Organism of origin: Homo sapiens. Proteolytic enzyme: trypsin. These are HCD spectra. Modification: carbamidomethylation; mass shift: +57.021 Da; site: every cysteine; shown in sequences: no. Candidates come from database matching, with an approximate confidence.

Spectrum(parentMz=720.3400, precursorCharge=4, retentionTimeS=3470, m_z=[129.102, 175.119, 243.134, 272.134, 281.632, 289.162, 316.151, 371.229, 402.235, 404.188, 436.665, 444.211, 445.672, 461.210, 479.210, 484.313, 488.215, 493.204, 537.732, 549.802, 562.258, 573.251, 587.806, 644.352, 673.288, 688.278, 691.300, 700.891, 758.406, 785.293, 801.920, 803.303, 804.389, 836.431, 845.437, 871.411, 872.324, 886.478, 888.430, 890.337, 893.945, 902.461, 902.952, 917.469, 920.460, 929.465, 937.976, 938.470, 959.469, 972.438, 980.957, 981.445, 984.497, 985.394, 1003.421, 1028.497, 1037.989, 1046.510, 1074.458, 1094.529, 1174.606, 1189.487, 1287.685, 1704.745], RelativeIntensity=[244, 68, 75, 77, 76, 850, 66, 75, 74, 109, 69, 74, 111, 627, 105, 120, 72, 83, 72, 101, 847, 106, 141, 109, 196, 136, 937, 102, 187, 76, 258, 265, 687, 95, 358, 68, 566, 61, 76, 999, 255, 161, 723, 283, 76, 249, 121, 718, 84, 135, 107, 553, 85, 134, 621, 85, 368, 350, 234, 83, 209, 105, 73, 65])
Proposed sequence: KDAEEDDSLAN(+0.98)SSDLLKELLETGDNR
Posterior probability: 0.99
PTMs: deamidation on N11
Explained intensity: 90%
Bond coverage: 22 of 25
Protein: Proenkephalin-A (PENK, P01210)
Taxon: Homo sapiens
Peaks accounted for:
y1 175.119
internal EL 243.134
y2-NH3 272.134
y5^2 281.632
y2 289.162
internal DSL 316.151
internal LKE 371.229
y3 404.188
b8-H2O^2 436.665
b4 444.211
b8^2 445.672
y4 461.210
internal LLKE 484.313
b9-H2O^2 493.204
b10^2 537.732
y5 562.258
b5 573.251
y10^2 587.806
y11^2 644.352
y6-H2O 673.288
b6 688.278
y6 691.300
y12^2 700.891
y13^2 758.406
b7-H2O 785.293
y14^2 801.920
b7 803.303
y7 804.389
y15-H2O^2 836.431
y15^2 845.437
b8-H2O 872.324
b8 890.337
y16-H2O^2 893.945
y16^2 902.952
y8 917.469
y17-H2O^2 929.465
y17^2 938.470
b18-H2O^2 972.438
b18^2 981.445
b9 1003.421
y9-H2O 1028.497
b19^2 1037.989
y9 1046.510
b10 1074.458
b20^2 1094.529
y10 1174.606
b11 1189.487
y11 1287.685
b16 1704.745